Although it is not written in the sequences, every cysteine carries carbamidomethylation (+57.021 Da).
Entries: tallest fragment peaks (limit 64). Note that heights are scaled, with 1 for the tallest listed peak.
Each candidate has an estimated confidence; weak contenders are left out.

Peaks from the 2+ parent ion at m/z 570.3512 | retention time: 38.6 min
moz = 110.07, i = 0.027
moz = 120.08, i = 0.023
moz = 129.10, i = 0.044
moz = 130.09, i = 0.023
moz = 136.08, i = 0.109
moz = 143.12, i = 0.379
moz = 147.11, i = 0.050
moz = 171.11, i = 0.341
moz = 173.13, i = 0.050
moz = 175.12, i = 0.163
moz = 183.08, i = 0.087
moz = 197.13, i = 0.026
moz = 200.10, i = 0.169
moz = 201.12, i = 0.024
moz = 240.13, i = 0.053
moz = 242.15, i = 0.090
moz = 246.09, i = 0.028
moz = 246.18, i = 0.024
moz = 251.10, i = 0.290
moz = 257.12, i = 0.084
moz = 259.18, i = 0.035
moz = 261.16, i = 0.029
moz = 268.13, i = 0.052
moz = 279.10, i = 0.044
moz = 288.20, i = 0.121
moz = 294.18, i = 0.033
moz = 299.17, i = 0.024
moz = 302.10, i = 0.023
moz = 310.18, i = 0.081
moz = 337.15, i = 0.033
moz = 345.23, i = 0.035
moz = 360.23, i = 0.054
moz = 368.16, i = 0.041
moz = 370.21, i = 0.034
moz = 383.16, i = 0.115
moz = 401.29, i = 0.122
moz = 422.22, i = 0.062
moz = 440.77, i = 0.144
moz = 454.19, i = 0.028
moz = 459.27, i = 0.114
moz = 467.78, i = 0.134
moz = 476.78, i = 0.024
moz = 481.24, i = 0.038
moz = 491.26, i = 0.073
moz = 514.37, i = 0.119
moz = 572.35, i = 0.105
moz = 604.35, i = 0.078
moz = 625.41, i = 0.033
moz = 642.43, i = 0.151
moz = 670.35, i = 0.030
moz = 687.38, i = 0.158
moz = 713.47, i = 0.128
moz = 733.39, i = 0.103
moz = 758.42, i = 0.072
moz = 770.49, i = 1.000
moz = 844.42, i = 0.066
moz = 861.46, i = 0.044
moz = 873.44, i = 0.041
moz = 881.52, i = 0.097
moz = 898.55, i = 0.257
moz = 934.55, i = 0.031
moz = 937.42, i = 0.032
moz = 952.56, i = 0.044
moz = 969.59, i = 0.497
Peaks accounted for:
y(1) +R: 175.12
y(2) +I: 288.20
y(3) +L: 401.29
y(4) +L: 514.37
y(5) +Q: 642.43
y(6) +A: 713.47
y(7) +G: 770.49
y(8) +Q: 898.55
y(9) +A: 969.59
b(2) +AV: 171.11
b(3) +A: 242.15
b(4) +Q: 370.21
y(5)-NH3: 625.41
y(8)-NH3: 881.52
y(9)-NH3: 952.56
y(9)-NH3++: 476.78
b(6)-NH3: 481.24
a(2): 143.12
int(AQ): 200.10
int(AQG): 257.12
int(VAQ): 299.17
Best hit: AVAQGAQLLIR, very high, 99%
Formula: C50H90N16O14; Calculated monoisotopic mass: 1138.6822 Da; Error: +4.9 ppm; Explained intensity: 59%; Backbone bonds with an ion: 9 of 10; Protein's organism: Homo sapiens

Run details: The biological source of the sample is Homo sapiens. Fragmentation was carried out by HCD.